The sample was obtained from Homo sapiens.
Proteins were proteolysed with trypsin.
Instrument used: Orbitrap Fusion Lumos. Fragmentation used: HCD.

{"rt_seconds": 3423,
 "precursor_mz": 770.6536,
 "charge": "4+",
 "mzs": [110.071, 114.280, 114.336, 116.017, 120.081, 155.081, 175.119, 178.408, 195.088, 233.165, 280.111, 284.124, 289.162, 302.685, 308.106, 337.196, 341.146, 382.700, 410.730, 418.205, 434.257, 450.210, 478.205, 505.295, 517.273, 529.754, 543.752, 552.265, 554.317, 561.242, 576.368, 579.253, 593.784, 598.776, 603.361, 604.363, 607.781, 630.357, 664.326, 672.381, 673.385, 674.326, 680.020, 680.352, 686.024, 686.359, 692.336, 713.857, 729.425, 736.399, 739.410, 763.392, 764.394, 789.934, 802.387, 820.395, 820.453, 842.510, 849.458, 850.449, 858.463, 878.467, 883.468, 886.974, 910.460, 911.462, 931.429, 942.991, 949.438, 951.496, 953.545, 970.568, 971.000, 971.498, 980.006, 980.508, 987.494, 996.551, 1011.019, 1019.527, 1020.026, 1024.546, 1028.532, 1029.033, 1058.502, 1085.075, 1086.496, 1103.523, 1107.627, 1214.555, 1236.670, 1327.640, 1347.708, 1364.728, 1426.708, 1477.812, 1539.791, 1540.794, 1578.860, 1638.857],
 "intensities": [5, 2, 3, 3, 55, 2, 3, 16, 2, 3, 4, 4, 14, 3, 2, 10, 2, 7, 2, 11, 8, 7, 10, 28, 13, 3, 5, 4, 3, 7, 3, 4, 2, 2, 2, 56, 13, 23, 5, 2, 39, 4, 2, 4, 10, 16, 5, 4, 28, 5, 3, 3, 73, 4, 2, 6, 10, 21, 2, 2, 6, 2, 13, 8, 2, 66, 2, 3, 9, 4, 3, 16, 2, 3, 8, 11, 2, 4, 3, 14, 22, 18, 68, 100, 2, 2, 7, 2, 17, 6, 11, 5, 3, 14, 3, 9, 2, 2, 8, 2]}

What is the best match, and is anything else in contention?
(tmtpro)-EAVC(cam)FIPGEGHTLQEHQIVLVEGGR
Match confidence: 0.99
Alternatives: n/a

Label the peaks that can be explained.
1029.033 is y19²⁺ iso1, 764.394 is b4, 1028.532 is y19²⁺, 911.462 is b5, 604.363 is b3, 120.081 is immonium F, 505.295 is b2, 729.425 is y7, 630.357 is y6, 1020.026 is y19-NH3²⁺, 842.510 is y8, 1024.546 is b6, 1107.627 is y10, 686.359 is y19³⁺ iso1, 970.568 is y9, 289.162 is y3, 1019.527 is y19-H2O²⁺, 1364.728 is y12, 517.273 is y5, 883.468 is a5, 1236.670 is y11, 418.205 is y4, 980.508 is y18²⁺ iso1, 686.024 is y19³⁺, 478.205 is internal PGEGH, 1477.812 is y13, 1578.860 is y14, 434.257 is b1, 980.006 is y18²⁺, 886.974 is y16²⁺, 858.463 is y15²⁺, 110.071 is immonium H, 736.399 is a4, 996.551 is a6, 579.253 is internal PGEGHT, 280.111 is internal C(cam)F-CO, 789.934 is y14²⁺, 284.124 is internal PGE, 951.496 is y17²⁺, 175.119 is y1, 576.368 is a3, 1347.708 is y12-NH3, 739.410 is y13²⁺, 953.545 is y9-NH3, 971.498 is y18-NH3²⁺, 554.317 is y10²⁺, 308.106 is internal C(cam)F, 341.146 is internal PGEG, 878.467 is y16-NH3²⁺, 1085.075 is y20²⁺, 849.458 is y15-H2O²⁺, 155.081 is internal PG, 195.088 is internal GH, 971.000 is y18-H2O²⁺

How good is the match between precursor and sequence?
Computed m/z 770.6543, giving -0.9 ppm error.